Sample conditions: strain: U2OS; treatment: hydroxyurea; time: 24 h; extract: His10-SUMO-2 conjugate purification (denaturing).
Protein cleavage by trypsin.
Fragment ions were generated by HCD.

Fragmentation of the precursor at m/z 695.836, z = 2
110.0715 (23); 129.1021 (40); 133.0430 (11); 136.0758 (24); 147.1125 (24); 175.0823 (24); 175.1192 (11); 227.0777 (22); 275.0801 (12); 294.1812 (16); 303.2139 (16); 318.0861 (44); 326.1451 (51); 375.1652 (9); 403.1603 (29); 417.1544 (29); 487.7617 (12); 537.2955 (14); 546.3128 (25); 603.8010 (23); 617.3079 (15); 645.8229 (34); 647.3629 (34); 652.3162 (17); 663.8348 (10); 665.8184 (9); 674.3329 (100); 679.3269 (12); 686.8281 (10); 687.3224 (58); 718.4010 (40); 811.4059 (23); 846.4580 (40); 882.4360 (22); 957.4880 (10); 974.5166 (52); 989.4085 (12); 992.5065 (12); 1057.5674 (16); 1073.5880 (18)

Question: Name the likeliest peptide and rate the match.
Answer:
1. (+43.01)-GGC(+57.02)VQQATGWRK (prob. 99%)

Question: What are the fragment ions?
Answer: 147.1125 -> y1; 303.2139 -> y2; 546.3128 -> y4; 647.3629 -> y5; 718.4010 -> y6; 846.4580 -> y7; 974.5166 -> y8; 487.7617 -> y8++; 1073.5880 -> y9; 537.2955 -> y9++; 617.3079 -> y10++; 645.8229 -> y11++; 318.0861 -> b3; 417.1544 -> b4; 129.1021 -> y1-H2O; 957.4880 -> y8-NH3; 686.8281 -> parent-H2O++; 687.3224 -> parent-NH3++; 133.0430 -> imm. C(cam)

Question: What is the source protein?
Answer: RNA-binding protein 6 (RBM6, P78332), residues 1055 to 1066.

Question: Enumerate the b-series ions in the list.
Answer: b3 and b4.

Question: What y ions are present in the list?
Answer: y1, y2, y4, y5, y6, y7, y8, y9, y10 and y11.

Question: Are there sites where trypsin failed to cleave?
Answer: The number of missed sites is 1: after R11.